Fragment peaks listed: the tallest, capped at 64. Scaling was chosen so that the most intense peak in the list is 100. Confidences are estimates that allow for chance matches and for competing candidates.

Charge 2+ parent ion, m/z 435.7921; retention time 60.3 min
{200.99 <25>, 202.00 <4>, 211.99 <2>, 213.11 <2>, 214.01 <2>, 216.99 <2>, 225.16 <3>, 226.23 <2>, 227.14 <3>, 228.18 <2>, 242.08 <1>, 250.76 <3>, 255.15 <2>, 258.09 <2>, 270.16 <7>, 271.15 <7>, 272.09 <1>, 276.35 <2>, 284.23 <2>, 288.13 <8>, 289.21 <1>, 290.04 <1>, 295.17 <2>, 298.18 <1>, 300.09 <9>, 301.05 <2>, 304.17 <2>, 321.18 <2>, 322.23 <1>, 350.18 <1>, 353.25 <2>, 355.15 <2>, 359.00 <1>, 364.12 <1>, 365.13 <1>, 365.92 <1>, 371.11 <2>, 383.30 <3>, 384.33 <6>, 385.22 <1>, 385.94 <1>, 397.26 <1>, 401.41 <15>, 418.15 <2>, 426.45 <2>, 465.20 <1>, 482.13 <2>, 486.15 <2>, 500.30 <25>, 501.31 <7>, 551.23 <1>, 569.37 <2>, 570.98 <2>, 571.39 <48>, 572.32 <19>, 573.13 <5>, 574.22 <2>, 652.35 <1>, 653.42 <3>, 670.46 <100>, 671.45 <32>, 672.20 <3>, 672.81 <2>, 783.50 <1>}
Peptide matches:
#1 SIVAVILR 98%
Modified residues: none; Explained intensity: 80%
Identified fragments: 200.99 -> b2; 250.76 -> y4^2; 270.16 -> y2-H2O; 271.15 -> y2-NH3; 288.13 -> y2; 300.09 -> b3; 371.11 -> b4; 383.30 -> y3-H2O; 384.33 -> y3-NH3; 385.22 -> y3-NH3 iso1; 401.41 -> y3; 500.30 -> y4; 501.31 -> y4 iso1; 571.39 -> y5; 572.32 -> y5 iso1; 653.42 -> y6-NH3; 670.46 -> y6; 671.45 -> y6 iso1

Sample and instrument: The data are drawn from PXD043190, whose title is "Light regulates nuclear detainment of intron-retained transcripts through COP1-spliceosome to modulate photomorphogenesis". The sample was prepared from Arabidopsis thaliana. The study asks how light and the E3 ligase COP1 control intron retention and nuclear detainment of intron-retained transcripts through the spliceosome during Arabidopsis seedling photomorphogenesis. For this proteomics part, tagged dominant cop1-6 suppressor proteins (DCS1–DCS6) were immunoprecipitated from overexpression lines, and co-purified proteins were identified to define the DCS interactomes and their links to the spliceosome. The enzyme used for digestion was trypsin. MS/MS on Orbitrap Fusion, fragmentation by HCD. Fragments were measured at unit resolution, so match them within 0.5 m/z.